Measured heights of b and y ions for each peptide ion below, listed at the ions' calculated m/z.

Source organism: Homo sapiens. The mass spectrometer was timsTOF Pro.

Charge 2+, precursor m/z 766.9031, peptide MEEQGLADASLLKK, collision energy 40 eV
261.090 / 100 [b2];
275.208 / 23 [y2];
388.292 / 30 [y3];
390.133 / 90 [b3];
501.376 / 87 [y4];
518.192 / 51 [b4];
575.213 / 31 [b5];
588.408 / 40 [y5];
659.445 / 27 [y6];
688.297 / 42 [b6];
774.472 / 62 [y7];
845.509 / 94 [y8];
874.361 / 12 [b8];
945.398 / 39 [b9];
958.593 / 67 [y9];
1015.615 / 53 [y10];
1032.430 / 36 [b10];
1143.673 / 21 [y11];
1258.598 / 10 [b12];
1272.716 / 43 [y12]

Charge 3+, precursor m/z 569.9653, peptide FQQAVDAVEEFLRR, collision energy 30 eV
276.134 / 23 [b2];
331.220 / 11 [y2];
360.711 / 5 [y5²⁺];
404.193 / 21 [b3];
474.767 / 22 [y7²⁺];
475.230 / 31 [b4];
510.285 / 59 [y8²⁺];
567.799 / 24 [y9²⁺];
574.298 / 42 [b5];
591.373 / 12 [y4];
617.333 / 33 [y10²⁺];
652.852 / 35 [y11²⁺];
716.881 / 100 [y12²⁺];
720.415 / 5 [y5];
760.362 / 14 [b7];
780.910 / 5 [y13²⁺];
849.458 / 14 [y6];
859.431 / 34 [b8];
1134.590 / 12 [y9]

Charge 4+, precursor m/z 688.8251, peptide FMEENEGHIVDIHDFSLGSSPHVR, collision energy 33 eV
254.653 / 28 [y4²⁺];
274.187 / 46 [y2];
279.116 / 28 [b2];
370.196 / 9 [y7²⁺];
408.159 / 7 [b3];
411.246 / 39 [y3];
426.738 / 22 [y8²⁺];
470.254 / 32 [y9²⁺];
508.299 / 84 [y4];
543.788 / 32 [y10²⁺];
544.229 / 28 [b9²⁺];
595.331 / 39 [y5];
601.302 / 7 [y11²⁺];
651.244 / 38 [b5];
669.831 / 40 [y12²⁺];
682.363 / 20 [y6];
726.373 / 67 [y13²⁺];
739.385 / 100 [y7];
783.887 / 39 [y14²⁺];
833.421 / 32 [y15²⁺];
833.862 / 32 [b14²⁺];
837.308 / 9 [b7];
852.469 / 57 [y8];
889.963 / 14 [y16²⁺];
907.396 / 7 [b15²⁺];
939.501 / 14 [y9];
950.912 / 22 [b16²⁺];
987.003 / 16 [y18²⁺];
1086.569 / 29 [y10];
1108.546 / 39 [y20²⁺];
1122.997 / 42 [b20²⁺];
1173.067 / 28 [y21²⁺];
1201.596 / 45 [y11]

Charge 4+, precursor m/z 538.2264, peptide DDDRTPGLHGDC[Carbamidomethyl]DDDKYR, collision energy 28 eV
231.061 / 16 [b2];
233.642 / 19 [y3²⁺];
291.156 / 25 [y4²⁺];
338.182 / 65 [y2];
348.669 / 19 [y5²⁺];
466.277 / 100 [y3];
486.198 / 21 [y7²⁺];
502.189 / 5 [b4];
504.231 / 5 [b9²⁺];
532.741 / 54 [b10²⁺];
543.711 / 32 [y8²⁺];
572.222 / 31 [y9²⁺];
581.304 / 68 [y4];
590.255 / 11 [b11²⁺];
603.237 / 18 [b5];
640.752 / 21 [y10²⁺];
670.270 / 28 [b12²⁺];
696.331 / 19 [y5];
700.290 / 23 [b6];
725.804 / 16 [y12²⁺];
727.784 / 69 [b13²⁺];
757.311 / 52 [b7];
774.331 / 21 [y13²⁺];
785.297 / 36 [b14²⁺];
811.358 / 24 [y6];
870.395 / 29 [b8];
971.389 / 5 [y7];
1007.454 / 14 [b9];
1064.476 / 32 [b10];
1143.437 / 10 [y9];
1684.614 / 5 [b15]

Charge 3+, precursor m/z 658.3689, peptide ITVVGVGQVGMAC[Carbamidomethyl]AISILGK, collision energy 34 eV
317.218 / 58 [y3];
569.366 / 73 [b6];
702.871 / 100 [y14²⁺];
754.446 / 50 [b8];
1063.564 / 47 [y10]

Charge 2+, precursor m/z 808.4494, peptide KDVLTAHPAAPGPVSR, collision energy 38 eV
244.129 / 60 [b2];
343.198 / 30 [b3];
456.282 / 5 [b4];
557.329 / 43 [b5];
612.346 / 28 [y6];
628.366 / 21 [b6];
683.383 / 29 [y7];
754.421 / 12 [y8];
765.425 / 52 [b7];
851.473 / 100 [y9];
933.515 / 14 [b9];
988.532 / 24 [y10];
1004.552 / 12 [b10];
1059.569 / 6 [y11];
1160.617 / 31 [y12];
1273.701 / 13 [y13];
1441.780 / 28 [b15]

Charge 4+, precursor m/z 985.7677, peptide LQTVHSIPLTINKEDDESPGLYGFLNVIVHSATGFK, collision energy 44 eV
242.150 / 36 [b2];
294.181 / 57 [y2];
343.198 / 13 [b3];
351.203 / 48 [y3];
438.751 / 94 [b8²⁺];
442.266 / 44 [b4];
452.250 / 27 [y4];
545.816 / 54 [b10²⁺];
579.325 / 90 [b5];
586.825 / 58 [y11²⁺];
610.320 / 43 [y6];
643.367 / 48 [y12²⁺];
666.357 / 23 [b6];
716.901 / 38 [y13²⁺];
745.412 / 100 [y14²⁺];
747.378 / 37 [y7];
779.441 / 71 [b7];
787.949 / 11 [b14²⁺];
826.943 / 11 [y15²⁺];
845.462 / 84 [b15²⁺];
846.447 / 47 [y8];
902.976 / 60 [b16²⁺];
911.996 / 28 [y17²⁺];
959.531 / 89 [y9];
960.523 / 24 [y18²⁺];
967.497 / 54 [b17²⁺];
989.578 / 41 [b9];
1004.039 / 52 [y19²⁺];
1011.013 / 32 [b18²⁺];
1058.599 / 25 [y10];
1059.539 / 11 [b19²⁺];
1068.560 / 39 [y20²⁺];
1088.050 / 40 [b20²⁺];
1090.625 / 9 [b10];
1144.592 / 80 [b21²⁺];
1172.642 / 22 [y11];
1183.587 / 21 [y22²⁺];
1226.124 / 49 [b22²⁺];
1248.108 / 29 [y23²⁺];
1254.635 / 9 [b23²⁺];
1285.726 / 9 [y12];
1312.156 / 39 [y24²⁺];
1328.169 / 35 [b24²⁺];
1369.177 / 33 [y25²⁺];
1425.719 / 10 [y26²⁺];
1489.816 / 31 [y14];
1681.369 / 42 [y31²⁺]

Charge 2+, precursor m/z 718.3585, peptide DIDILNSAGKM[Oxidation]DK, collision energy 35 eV
229.118 / 53 [b2];
344.145 / 74 [b3];
457.229 / 100 [b4];
979.488 / 49 [y9];
1092.572 / 74 [y10];
1207.599 / 65 [y11]

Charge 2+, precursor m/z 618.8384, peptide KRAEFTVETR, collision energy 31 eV
276.167 / 100 [y2];
285.203 / 39 [b2];
356.240 / 70 [b3];
485.283 / 70 [b4];
504.278 / 63 [y4];
605.325 / 52 [y5];
632.352 / 39 [b5];
752.394 / 97 [y6];
832.468 / 69 [b7];
881.436 / 67 [y7];
952.473 / 55 [y8];
961.510 / 88 [b8];
1062.558 / 60 [b9]

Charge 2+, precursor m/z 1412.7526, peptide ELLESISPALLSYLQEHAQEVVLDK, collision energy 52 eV
243.134 / 36 [b2];
262.140 / 100 [y2];
474.292 / 33 [y4];
485.261 / 64 [b4];
685.377 / 75 [b6];
772.409 / 42 [b7]

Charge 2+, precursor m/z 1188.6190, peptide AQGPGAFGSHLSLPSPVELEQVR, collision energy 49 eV
402.246 / 57 [y3];
629.304 / 61 [b7];
644.373 / 23 [y5];
686.326 / 73 [b8];
872.484 / 23 [y7];
910.417 / 48 [b10];
969.536 / 91 [y8];
1023.501 / 70 [b11];
1153.621 / 100 [y10];
1223.617 / 89 [b13];
1353.737 / 25 [y12];
1466.821 / 23 [y13]

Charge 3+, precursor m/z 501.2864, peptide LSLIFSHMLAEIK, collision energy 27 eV
260.197 / 31 [y2];
314.207 / 29 [b3];
389.239 / 9 [y3];
421.234 / 100 [y7²⁺];
460.277 / 32 [y4];
464.750 / 42 [y8²⁺];
465.249 / 59 [b8²⁺];
538.284 / 72 [y9²⁺];
573.361 / 20 [y5];
594.826 / 36 [y10²⁺];
651.368 / 65 [y11²⁺];
694.884 / 23 [y12²⁺];
704.401 / 40 [y6];
841.460 / 23 [y7];
928.492 / 11 [y8];
929.491 / 62 [b8];
1075.560 / 18 [y9]